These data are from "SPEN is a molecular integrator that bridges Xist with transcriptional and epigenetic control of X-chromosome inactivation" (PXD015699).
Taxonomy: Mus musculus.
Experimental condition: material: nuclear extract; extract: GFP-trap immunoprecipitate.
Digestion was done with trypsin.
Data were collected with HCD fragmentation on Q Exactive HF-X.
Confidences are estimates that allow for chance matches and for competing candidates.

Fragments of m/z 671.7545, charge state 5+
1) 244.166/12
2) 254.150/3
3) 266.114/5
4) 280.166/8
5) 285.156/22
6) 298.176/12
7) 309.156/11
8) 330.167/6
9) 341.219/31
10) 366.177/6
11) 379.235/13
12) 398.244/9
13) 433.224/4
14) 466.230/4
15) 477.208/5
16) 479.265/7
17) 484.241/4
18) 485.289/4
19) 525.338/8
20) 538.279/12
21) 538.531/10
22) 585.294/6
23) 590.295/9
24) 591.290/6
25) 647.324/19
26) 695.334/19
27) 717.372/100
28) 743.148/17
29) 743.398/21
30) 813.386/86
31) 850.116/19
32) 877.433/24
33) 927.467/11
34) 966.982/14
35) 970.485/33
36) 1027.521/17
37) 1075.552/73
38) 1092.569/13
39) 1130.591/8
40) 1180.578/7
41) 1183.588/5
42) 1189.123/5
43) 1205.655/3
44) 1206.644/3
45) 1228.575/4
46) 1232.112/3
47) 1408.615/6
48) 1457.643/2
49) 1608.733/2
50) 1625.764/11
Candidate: SIEGPPNLGINLPLSVKPATQNSANHSREDAK
ID confidence: 90%
Alternative assignments: -
Modified residues: none
Explained intensity: 70%
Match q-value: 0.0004
From protein: Zinc finger protein 532 (Zfp532, S4R2I9)
Position in protein: 961-992
Species: Mus musculus
Neutral mass: 3353.736 Da
Residues whose order the peaks leave open: S1-E3, G4-P5, P6-N7, L8-I10, P13-L14, S15-V16, P18-Q21, N22-K32
Peaks accounted for: 280.17 [internal PLS-18], 285.16 [internal NLG], 298.18 [internal PLS], 309.16 [internal PPN], 330.17 [b3], 341.22 [internal INL], 366.18 [internal GPPN], 466.23 [b5-18], 479.27 [internal PPNLG], 484.24 [b5], 525.34 [internal PLSVK], 585.29 [y16(3+)], 647.32 [y18(3+)], 695.33 [b7], 717.37 [y20(3+)], 813.39 [y15(2+)], 877.43 [y16(2+)], 970.49 [y18(2+)], 1075.55 [y20(2+)], 1092.57 [b11], 1189.12 [y22(2+)], 1205.66 [b12], 1228.58 [y11], 1608.73 [y15-17], 1625.76 [y15]